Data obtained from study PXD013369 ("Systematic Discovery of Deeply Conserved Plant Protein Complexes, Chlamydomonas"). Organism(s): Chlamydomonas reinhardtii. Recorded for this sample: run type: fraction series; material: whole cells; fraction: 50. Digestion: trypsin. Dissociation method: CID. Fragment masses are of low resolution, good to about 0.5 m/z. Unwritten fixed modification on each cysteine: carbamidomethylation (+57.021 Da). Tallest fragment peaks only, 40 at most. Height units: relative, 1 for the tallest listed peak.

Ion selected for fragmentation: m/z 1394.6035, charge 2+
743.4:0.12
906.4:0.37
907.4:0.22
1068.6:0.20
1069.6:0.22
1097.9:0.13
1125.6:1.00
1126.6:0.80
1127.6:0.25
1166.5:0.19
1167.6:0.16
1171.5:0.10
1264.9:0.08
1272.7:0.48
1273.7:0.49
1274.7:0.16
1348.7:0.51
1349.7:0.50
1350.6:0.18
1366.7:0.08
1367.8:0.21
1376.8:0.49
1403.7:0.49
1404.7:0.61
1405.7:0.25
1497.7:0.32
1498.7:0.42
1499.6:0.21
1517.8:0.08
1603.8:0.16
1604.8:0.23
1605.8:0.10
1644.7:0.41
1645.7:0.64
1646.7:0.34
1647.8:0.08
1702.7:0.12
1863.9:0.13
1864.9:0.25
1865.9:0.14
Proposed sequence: QMGEFGGDTPYSIMFGPDICGYSTR via the M+2 peak
Estimated confidence: 75%
Other possibilities: Q[Deamidated]MGEFGGDTPYSIMFGPDICGYSTR via the M+1 peak (prob. 10%)
The extra dalton could be deamidation or an isotope peak.
Measured neutral mass: 2787.192 Da (M+2 peak)
Matched peaks under the best match:
mz,ion
1125.6,y10
1126.6,y10 iso1
1403.7,y12
1272.7,y11
906.4,b9-NH3
1497.7,b14-NH3
907.4,b9-NH3 iso1
1068.6,y9
1166.5,b11-NH3
1603.8,y14
1167.6,b11-NH3 iso1
1097.9,y20++
1863.9,y16
743.4,y6
1366.7,b13-NH3